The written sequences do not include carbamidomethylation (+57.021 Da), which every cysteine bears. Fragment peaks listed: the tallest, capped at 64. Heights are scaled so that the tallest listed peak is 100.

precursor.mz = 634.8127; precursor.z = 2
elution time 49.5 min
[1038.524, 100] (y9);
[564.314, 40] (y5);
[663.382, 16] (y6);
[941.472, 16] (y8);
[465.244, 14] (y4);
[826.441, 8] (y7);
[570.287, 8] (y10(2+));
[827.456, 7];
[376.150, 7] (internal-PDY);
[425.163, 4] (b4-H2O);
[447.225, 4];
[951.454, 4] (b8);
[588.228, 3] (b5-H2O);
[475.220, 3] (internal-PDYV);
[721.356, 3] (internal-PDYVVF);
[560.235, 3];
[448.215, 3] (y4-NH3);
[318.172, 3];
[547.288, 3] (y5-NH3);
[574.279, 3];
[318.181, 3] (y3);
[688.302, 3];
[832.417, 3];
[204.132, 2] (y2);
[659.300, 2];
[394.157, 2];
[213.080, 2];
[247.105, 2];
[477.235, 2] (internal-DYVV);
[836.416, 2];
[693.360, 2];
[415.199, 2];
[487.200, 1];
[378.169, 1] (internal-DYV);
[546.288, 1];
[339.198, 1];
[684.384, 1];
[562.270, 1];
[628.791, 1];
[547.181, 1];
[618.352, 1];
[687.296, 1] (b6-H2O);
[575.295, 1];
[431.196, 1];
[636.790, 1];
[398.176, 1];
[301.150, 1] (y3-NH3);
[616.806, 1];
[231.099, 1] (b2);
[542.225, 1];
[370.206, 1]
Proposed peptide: ETPDYVVFNGK
Confidence: 99%
Chemical formula: C58H85N13O19
Precursor mass error: +1.9 ppm
Intensity explained: 81%
Bonds covered: 9 of 10
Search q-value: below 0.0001
Precursor neutral mass: 1267.611 Da
Order not fixed by the main ion series: G10-K11

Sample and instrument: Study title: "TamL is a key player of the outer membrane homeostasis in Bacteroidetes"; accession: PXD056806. The origin of the sample is Flavobacterium johnsoniae. The sample: medium: CYE medium. Digestion was done with trypsin. Instrument = timsTOF Pro.